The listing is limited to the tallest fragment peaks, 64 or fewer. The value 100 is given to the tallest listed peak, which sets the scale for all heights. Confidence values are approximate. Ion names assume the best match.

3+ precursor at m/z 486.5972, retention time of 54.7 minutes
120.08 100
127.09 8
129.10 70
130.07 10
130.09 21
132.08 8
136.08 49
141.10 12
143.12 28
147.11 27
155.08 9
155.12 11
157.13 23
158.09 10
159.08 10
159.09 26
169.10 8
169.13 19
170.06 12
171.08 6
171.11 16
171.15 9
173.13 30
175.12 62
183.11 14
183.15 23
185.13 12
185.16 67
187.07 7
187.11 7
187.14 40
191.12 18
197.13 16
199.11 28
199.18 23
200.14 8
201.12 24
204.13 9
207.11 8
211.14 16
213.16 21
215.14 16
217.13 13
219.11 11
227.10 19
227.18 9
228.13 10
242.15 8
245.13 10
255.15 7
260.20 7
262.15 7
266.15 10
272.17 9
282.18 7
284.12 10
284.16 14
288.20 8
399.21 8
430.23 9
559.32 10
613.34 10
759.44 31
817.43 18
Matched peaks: y1 +R at 175.12; y2 +S at 262.15; y3 +H at 399.21; y5 +TL at 613.34; y7 +GF at 817.43; b2 +LS at 201.12; y1-NH3 at 158.09; b2-H2O at 183.11; b3-H2O at 284.16; a2 at 173.13; int PEG at 284.12; immonium F at 120.08
Potential peptides:
1. LSTLPEGFTLHSR, probability 0.99
Monoisotopic mass: 1456.7674 Da; Matched intensity: 26%; Bond coverage: 6 of 12

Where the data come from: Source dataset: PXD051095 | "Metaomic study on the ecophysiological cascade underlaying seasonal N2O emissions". Experimental condition: organism: wastewater treatment plant microbial community; extract: total protein, tryptic peptides. The digesting enzyme was trypsin. Acquired on Q Exactive Plus with HCD.